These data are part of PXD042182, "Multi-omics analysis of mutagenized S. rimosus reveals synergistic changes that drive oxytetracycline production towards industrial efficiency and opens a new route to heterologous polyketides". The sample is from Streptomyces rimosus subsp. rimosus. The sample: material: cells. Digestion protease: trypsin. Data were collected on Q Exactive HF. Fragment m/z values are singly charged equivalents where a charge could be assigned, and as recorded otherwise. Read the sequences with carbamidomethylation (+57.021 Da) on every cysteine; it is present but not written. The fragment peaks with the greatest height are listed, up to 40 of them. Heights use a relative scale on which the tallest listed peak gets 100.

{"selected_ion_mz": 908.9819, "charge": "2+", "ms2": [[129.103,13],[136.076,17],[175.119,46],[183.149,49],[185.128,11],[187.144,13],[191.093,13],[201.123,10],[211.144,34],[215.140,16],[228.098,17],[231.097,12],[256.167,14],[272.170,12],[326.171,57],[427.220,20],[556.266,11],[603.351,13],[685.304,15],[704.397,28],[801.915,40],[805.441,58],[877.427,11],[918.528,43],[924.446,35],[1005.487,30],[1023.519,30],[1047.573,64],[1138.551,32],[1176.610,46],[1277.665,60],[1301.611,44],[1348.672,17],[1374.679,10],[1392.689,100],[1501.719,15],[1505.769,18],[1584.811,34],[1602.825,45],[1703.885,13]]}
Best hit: ITPLDTEELTTSELVR, 99%
PTMs: none
Chemical formula: C78H133N19O30
Matched intensity: 72%
Backbone bonds with an ion: 12 of 15
Source protein: Glycerate dehydrogenase (SRIMR7_16505, A0ABY3Z0W8)
Neutral mass: 1815.949 Da
Explained peaks:
- 175.119: y1
- 183.149: int(PL-CO)
- 187.144: a2
- 211.144: int(PL)
- 215.140: b2
- 231.097: int(TE)
- 326.171: int(PLD)
- 427.220: int(TPLD)
- 556.266: int(PLDTE)
- 603.351: y5
- 685.304: int(PLDTEE)
- 704.397: y6
- 801.915: y14++
- 805.441: y7
- 918.528: y8
- 1047.573: y9
- 1176.610: y10
- 1277.665: y11
- 1374.679: y12-H2O
- 1392.689: y12
- 1505.769: y13
- 1584.811: y14-H2O
- 1602.825: y14
- 1703.885: y15